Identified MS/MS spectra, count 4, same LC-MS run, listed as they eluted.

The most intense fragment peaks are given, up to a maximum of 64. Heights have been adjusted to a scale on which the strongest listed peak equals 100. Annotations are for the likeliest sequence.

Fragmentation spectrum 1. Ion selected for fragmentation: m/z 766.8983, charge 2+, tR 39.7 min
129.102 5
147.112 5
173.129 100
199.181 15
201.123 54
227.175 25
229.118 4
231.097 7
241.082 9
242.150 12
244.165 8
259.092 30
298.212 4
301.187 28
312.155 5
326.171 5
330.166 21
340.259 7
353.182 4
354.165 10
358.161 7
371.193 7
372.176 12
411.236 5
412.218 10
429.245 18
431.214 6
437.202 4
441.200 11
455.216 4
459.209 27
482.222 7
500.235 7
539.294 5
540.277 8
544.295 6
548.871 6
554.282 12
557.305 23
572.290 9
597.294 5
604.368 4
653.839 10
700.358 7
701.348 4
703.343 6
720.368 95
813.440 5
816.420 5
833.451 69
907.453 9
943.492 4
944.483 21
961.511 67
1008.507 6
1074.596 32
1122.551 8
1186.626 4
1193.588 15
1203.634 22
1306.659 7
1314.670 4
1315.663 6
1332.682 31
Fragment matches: [(147.112, "y1"), (244.165, "y2"), (301.187, "y3"), (429.245, "y4"), (557.305, "y5"), (720.368, "y6"), (833.451, "y7"), (961.511, "y8"), (1074.596, "y9"), (1203.634, "y10"), (1332.682, "y11"), (201.123, "b2"), (330.166, "b3"), (459.209, "b4"), (572.290, "b5"), (700.358, "b6"), (813.440, "b7"), (129.102, "y1-H2O"), (411.236, "y4-H2O"), (412.218, "y4-NH3"), (540.277, "y5-NH3"), (703.343, "y6-NH3"), (816.420, "y7-NH3"), (944.483, "y8-NH3"), (1314.670, "y11-H2O"), (1315.663, "y11-NH3"), (312.155, "b3-H2O"), (441.200, "b4-H2O"), (554.282, "b5-H2O"), (173.129, "a2"), (431.214, "a4"), (544.295, "a5"), (229.118, "VE internal"), (231.097, "EE-CO internal"), (241.082, "EE-H2O internal"), (242.150, "LQ internal"), (259.092, "EE internal"), (353.182, "ELQ-H2O internal"), (354.165, "EEL-H2O internal"), (358.161, "VEE internal"), (371.193, "ELQ internal"), (372.176, "EEL internal"), (500.235, "EELQ internal")]
Ranked matches:
  TVEELQIYQQGPK (99%)
Mass error: -4.0 ppm
Protein: Nicolin-1 (NICN1, Q9BSH3)

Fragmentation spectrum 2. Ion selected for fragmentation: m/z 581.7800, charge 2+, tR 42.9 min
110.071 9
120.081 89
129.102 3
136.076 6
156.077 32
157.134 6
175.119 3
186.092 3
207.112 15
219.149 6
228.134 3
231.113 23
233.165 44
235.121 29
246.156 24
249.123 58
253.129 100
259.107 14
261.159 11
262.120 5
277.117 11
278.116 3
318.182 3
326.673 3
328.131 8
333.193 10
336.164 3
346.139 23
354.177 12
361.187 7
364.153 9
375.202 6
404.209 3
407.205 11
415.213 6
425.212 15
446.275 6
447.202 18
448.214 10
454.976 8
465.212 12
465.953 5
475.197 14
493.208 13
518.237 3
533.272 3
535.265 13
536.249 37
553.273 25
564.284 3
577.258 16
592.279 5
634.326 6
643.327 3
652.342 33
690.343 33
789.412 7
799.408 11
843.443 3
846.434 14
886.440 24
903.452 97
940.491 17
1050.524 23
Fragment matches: [(156.077, "y1"), (253.129, "y2"), (354.177, "y3"), (425.212, "y4"), (553.273, "y5"), (652.342, "y6"), (326.673, "y6 2+"), (799.408, "y7"), (886.440, "y8"), (277.117, "b2"), (364.153, "b3"), (336.164, "y3-H2O"), (407.205, "y4-H2O"), (535.265, "y5-H2O"), (536.249, "y5-NH3"), (634.326, "y6-H2O"), (259.107, "b2-H2O"), (346.139, "b3-H2O"), (493.208, "b4-H2O"), (592.279, "b5-H2O"), (249.123, "a2"), (228.134, "VQ internal"), (375.202, "FVQ internal"), (110.071, "immonium H"), (120.081, "immonium F")]
Ranked matches:
  EFSFVQATPH (99%)
Mass error: -0.0 ppm
Protein: Centriolar satellite-associated tubulin polyglutamylase complex regulator 1 (CSTPP1, Q9H6J7)

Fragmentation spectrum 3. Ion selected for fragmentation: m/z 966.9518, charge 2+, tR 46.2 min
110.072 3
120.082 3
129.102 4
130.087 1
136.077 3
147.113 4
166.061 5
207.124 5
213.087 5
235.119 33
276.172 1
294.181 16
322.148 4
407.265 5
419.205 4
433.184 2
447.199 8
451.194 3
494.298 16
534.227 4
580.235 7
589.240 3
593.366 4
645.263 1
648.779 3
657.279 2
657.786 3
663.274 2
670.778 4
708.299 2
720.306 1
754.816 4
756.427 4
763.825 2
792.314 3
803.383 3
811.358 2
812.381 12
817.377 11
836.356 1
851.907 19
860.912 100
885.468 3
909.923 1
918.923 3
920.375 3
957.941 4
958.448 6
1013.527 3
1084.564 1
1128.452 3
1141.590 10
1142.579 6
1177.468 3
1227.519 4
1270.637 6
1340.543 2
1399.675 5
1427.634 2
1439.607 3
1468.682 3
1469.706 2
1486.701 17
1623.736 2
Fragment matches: [(147.113, "y1"), (294.181, "y2"), (407.265, "y3"), (494.298, "y4"), (593.366, "y5"), (756.427, "y6"), (885.468, "y7"), (1013.527, "y8"), (1084.564, "y9"), (1141.590, "y10"), (1270.637, "y11"), (1399.675, "y12"), (1486.701, "y13"), (812.381, "y14 2+"), (860.912, "y15 2+"), (213.087, "b2"), (447.199, "b4"), (534.227, "b5"), (663.274, "b6"), (792.314, "b7"), (920.375, "b9"), (1177.468, "b11"), (589.240, "b11 2+"), (1340.543, "b12"), (670.778, "b12 2+"), (1439.607, "b13"), (720.306, "b13 2+"), (763.825, "b14 2+"), (129.102, "y1-H2O"), (130.087, "y1-NH3"), (276.172, "y2-H2O"), (1468.682, "y13-H2O"), (803.383, "y14-H2O 2+"), (851.907, "y15-H2O 2+"), (909.923, "y16-NH3 2+"), (645.263, "b6-H2O"), (580.235, "b11-H2O 2+"), (754.816, "b14-H2O 2+"), (811.358, "b15-H2O 2+"), (419.205, "a4"), (957.941, "precursor-H2O 2+"), (958.448, "precursor-NH3 2+"), (207.124, "PH-CO internal"), (235.119, "PH internal"), (322.148, "PHS internal"), (451.194, "PHSE internal"), (110.072, "immonium H"), (120.082, "immonium F"), (136.077, "immonium Y")]
Ranked matches:
  PDPHSEEGAQEYVSLFK (99%)
Mass error: -0.6 ppm
Protein: Nicolin-1 (NICN1, Q9BSH3)

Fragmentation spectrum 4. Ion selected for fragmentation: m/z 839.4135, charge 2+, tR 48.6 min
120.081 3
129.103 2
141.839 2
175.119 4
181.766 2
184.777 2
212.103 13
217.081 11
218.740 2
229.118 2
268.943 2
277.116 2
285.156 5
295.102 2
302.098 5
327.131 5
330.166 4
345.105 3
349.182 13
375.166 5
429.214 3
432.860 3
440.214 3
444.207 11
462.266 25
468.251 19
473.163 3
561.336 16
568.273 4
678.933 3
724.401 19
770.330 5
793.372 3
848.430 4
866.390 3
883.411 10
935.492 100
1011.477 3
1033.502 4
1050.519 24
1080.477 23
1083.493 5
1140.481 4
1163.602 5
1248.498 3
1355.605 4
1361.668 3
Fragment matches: [(175.119, "y1"), (349.182, "y3"), (462.266, "y4"), (561.336, "y5"), (724.401, "y6"), (935.492, "y8"), (468.251, "y8 2+"), (1050.519, "y9"), (1163.602, "y10"), (285.156, "b3"), (1033.502, "y9-NH3"), (212.103, "PN internal"), (229.118, "DL internal"), (327.131, "DPN internal"), (345.105, "GGDD internal"), (375.166, "PNY internal"), (440.214, "LDPN internal")]
Ranked matches:
  [Acetyl]-KGGDDLDPNYVLSSR (90%)
Mass error: +7.1 ppm
Protein: Creatine kinase M-type (CKM, P06732)

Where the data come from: Source organism: Homo sapiens. Fragmentation was done with HCD.